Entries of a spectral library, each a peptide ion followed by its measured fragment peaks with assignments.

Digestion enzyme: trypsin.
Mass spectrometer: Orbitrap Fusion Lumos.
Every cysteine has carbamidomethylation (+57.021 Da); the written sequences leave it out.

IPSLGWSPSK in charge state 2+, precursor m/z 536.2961
120.081 15
129.102 6 y1-H2O
130.086 2 y1-NH3
136.075 3
143.118 7 internal-LG-CO
147.112 7 y1
157.097 6 internal-PS-CO
167.081 4 internal-PS-H2O
171.112 2 internal-LG
173.128 2
183.149 7 a2
185.092 13 internal-PS
211.144 6 b2
234.145 3 y2
243.108 2
280.165 6 b3-H2O
291.165 2
298.176 5 b3
313.187 2 y3-H2O
331.197 16 y3
355.194 3 internal-PSLG
360.225 2
402.199 3
418.228 13 y4
470.746 3 y9-H2O++
541.276 2 internal-PSLGW
546.302 5
604.305 4 y5
624.368 5
628.307 4 internal-PSLGWS
659.387 5
661.328 28 y6
764.356 9
771.441 4
774.412 24 y7
843.432 4 y8-H2O
861.444 51 y8
871.435 3
901.484 3
958.497 100 y9
Estimated probability: 0.99

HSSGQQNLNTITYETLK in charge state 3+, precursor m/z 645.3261
101.071 9 Q immonium
110.071 21 H immonium
129.102 16 y1-H2O
136.075 10 Y immonium
147.113 14 y1
187.144 11
216.098 8 internal-NT
225.098 26 b2
249.108 10 b5++
257.622 10
260.196 11 y2
265.117 9 internal-TY
337.114 9
361.244 20 y3
361.646 9 b7-NH3++
369.153 37 b4
386.175 18
394.160 10 internal-TYE
398.211 9
399.214 22
490.288 19 y4
495.213 14
497.208 59 b5
499.281 10
514.238 13
525.737 9 b10-NH3++
625.267 47 b6
627.328 11
653.349 29 y5
722.291 14 b7-NH3
739.311 84 b7
754.398 100 y6
852.394 37 b8
867.482 37 y7
966.437 14 b9
968.530 36 y8
1049.468 17 b10-H2O
1064.549 36
1067.488 13 b10
1082.572 52 y9
Estimated probability: 0.99